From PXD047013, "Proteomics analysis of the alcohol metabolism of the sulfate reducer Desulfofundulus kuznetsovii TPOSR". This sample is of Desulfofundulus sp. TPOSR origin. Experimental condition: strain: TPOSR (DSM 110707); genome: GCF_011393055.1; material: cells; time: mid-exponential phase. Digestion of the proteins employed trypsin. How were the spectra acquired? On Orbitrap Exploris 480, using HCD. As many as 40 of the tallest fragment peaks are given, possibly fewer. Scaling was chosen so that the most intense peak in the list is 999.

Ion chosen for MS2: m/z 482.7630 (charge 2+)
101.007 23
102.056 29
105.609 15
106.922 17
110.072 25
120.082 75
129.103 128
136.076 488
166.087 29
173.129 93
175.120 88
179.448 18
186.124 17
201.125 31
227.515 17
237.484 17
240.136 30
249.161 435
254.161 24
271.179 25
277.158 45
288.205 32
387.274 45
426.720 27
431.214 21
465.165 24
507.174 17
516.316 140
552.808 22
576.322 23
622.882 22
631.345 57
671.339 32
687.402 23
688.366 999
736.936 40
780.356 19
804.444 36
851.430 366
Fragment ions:
175.120 → y1
288.205 → y2
387.274 → y3
516.316 → y4
631.345 → y5
688.366 → y6
851.430 → y7
277.158 → b2
271.179 → y2-17
671.339 → y6-17
249.161 → a2
465.165 → YGDE internal
102.056 → immonium E
136.076 → immonium Y
Leading candidate: LYGDEVLR (very strong)
Modified residues: none
Molecular formula: C43H69N11O14
Monoisotopic mass: 963.5025 Da
Mass error: +9.2 ppm
Matched intensity: 78%
Cleavages seen: 7 of 7
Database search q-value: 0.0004
Observed mass: 963.511 Da
Termini: one end was not made by the enzyme